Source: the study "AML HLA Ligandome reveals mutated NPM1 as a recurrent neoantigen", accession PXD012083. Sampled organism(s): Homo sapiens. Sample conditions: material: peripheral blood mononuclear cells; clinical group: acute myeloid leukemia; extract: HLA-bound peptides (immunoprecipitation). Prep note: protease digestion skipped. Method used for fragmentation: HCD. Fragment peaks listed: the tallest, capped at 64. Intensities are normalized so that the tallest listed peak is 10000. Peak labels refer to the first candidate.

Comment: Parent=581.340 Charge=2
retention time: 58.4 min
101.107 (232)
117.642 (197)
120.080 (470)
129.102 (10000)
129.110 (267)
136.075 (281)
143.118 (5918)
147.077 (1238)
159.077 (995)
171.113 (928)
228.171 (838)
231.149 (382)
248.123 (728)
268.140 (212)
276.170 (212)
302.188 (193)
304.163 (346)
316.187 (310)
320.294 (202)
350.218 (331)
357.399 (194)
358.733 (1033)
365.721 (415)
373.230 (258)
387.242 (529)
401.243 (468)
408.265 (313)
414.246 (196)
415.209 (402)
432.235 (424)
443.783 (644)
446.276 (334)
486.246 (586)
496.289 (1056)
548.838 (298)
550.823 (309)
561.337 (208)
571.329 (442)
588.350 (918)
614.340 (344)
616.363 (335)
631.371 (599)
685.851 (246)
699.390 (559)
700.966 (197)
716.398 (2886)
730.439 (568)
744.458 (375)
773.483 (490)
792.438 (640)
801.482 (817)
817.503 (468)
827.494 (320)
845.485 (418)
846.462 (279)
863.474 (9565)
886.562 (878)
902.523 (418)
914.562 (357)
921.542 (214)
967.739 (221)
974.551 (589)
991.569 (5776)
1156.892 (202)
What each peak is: 147.077 = y2+, 248.123 = y3+, 588.350 = y6+, 716.398 = y7+, 863.474 = y8+, 432.235 = y8++, 991.569 = y9+, 496.289 = y9++, 171.113 = b2+, 446.276 = b4+, 730.439 = b6+, 365.721 = b6++, 801.482 = b7+, 401.243 = b7++, 914.562 = b8+, 571.329 = y6-NH3+, 699.390 = y7-NH3+, 846.462 = y8-NH3+, 974.551 = y9-NH3+, 143.118 = a2+, 773.483 = a7+, 886.562 = a8+, 159.077 = internal TG, 228.171 = internal VK, 276.170 = internal KF, 101.107 = imm(K), 120.080 = imm(F)
Plausible peptides:
- AVKFQRAITGA - 0.99
Mods: none
Molecular formula: C52H88N16O14
Calculated mass: 1160.6666 Da
Bonds covered: 8 of 10
Protein match: Large ribosomal subunit protein eL24 (RPL24, P83731)
Location: 75-85
Species: Homo sapiens
Neutral mass: 1160.665 Da
Order not shown by the fragments: A1-V2, G10-A11